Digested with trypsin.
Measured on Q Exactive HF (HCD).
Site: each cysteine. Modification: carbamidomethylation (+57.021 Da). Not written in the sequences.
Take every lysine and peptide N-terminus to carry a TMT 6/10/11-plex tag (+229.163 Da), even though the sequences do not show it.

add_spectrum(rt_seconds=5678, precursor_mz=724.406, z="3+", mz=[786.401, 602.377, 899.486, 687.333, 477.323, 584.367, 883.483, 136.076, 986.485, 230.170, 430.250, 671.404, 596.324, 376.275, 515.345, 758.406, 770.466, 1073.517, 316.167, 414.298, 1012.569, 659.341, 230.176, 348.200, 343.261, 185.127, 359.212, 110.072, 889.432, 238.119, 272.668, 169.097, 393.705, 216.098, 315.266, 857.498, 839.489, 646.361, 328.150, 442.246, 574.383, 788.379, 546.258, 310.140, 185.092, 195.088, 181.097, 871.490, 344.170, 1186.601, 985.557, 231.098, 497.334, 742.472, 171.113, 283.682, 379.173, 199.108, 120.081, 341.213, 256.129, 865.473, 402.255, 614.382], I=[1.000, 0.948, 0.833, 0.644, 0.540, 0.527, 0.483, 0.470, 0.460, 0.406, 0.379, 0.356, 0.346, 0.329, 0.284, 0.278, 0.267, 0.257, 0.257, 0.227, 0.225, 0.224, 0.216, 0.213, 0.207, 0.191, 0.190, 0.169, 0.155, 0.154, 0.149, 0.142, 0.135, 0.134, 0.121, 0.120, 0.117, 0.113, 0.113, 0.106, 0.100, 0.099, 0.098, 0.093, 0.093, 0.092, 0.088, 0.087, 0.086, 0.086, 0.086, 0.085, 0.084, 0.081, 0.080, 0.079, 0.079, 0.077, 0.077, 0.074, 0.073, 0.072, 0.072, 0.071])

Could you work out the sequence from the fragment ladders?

From precursor m/z 724.406 and charge 3+, the neutral mass comes to 2170.196 Da.

Reading the y ions from the C-terminus, with water plus a proton (19.018) as the start:
y1 376.275: +357.257 = K(+229.16)
y2 477.323: +101.048 = T
y3 614.382: +137.059 = H
y4 671.404: +57.022 = G
y6 883.483: +212.079 = a gap, perhaps D + P
Mass difference, last y ion to MH+: 1287.72 = an unassigned stretch

b series (read from the N-terminus; start 1.007, a proton):
b1 359.212: +358.205 = E with the terminal +229.16
b2 430.250: +71.038 = A
b4 687.333: +257.083 = a gap, perhaps C(+57.02) + P, or E + Q
b5 786.401: +99.068 = V
b6 899.486: +113.085 = L/I
b7 1012.569: +113.083 = L/I

From b 1012.569, y 883.483 and the neutral mass: 276.16 = a gap, perhaps L/I + Y

Result: EA{257.083}VLL{276.16}{212.079}GHTK, incomplete where a mass is shown. I and L are not distinguished.

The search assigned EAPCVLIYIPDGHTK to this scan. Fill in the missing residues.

257.083: PC[Carbamidomethyl], 257.083 by calculation
276.16: YI, 276.147 by calculation
212.079: PD, 212.080 by calculation
Its calculated mass is 2170.186 Da, and the precursor gives 2170.196.

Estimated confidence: almost certain
Annotation: imm(H) = 110.072, imm(Y) = 136.076, int AP = 169.097, int GH = 195.088, intact tag = 230.170, b1 = 359.212, y1 = 376.275, a2 = 402.255, b2 = 430.250, y6++ = 442.246, y2 = 477.323, y3 = 614.382, a4 = 659.341, y4 = 671.404, b4 = 687.333, a5 = 758.406, b5 = 786.401, y6-H2O = 865.473, a6 = 871.490, y6 = 883.483, b6 = 899.486, b7 = 1012.569